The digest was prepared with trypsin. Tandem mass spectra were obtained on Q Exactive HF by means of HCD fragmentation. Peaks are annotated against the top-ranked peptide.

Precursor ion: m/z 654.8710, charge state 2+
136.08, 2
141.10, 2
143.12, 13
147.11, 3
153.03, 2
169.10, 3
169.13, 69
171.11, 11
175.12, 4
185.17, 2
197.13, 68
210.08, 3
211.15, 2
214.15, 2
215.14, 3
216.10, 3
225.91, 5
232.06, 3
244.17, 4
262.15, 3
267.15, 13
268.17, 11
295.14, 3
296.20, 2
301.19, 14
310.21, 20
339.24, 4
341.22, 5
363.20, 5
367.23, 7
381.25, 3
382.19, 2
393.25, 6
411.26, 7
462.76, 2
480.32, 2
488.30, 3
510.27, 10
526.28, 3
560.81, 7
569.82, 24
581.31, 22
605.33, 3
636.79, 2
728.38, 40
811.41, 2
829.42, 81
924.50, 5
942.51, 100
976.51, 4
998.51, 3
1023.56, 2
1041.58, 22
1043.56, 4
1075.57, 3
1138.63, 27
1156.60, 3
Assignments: internal AP-CO at 141.10 | a2+ at 143.12 | internal AP at 169.10 | internal PV-CO at 169.13 | b2+ at 171.11 | y1+ at 175.12 | internal PV at 197.13 | internal LT at 215.14 | y2+ at 262.15 | b3+ at 268.17 | internal PVL at 310.21 | a4+ at 339.24 | y3+ at 363.20 | b4+ at 367.23 | internal APVL at 381.25 | internal PVLT at 411.26 | y8-H2O++ at 462.76 | b5+ at 480.32 | y4+ at 510.27 | y10-H2O++ at 560.81 | y10++ at 569.82 | y5+ at 581.31 | y6+ at 728.38 | y7-H2O+ at 811.41 | y7+ at 829.42 | y8-H2O+ at 924.50 | y8+ at 942.51 | y9-H2O+ at 1023.56 | y9+ at 1041.58 | y10+ at 1138.63
Peptide call: VAPVLTFAFTSR (prob. 0.99)
Modified residues: none
Monoisotopic mass: 1307.7238 Da
Precursor error: +2.8 ppm
Intensity explained: 85%
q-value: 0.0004
Observed mass: 1307.727 Da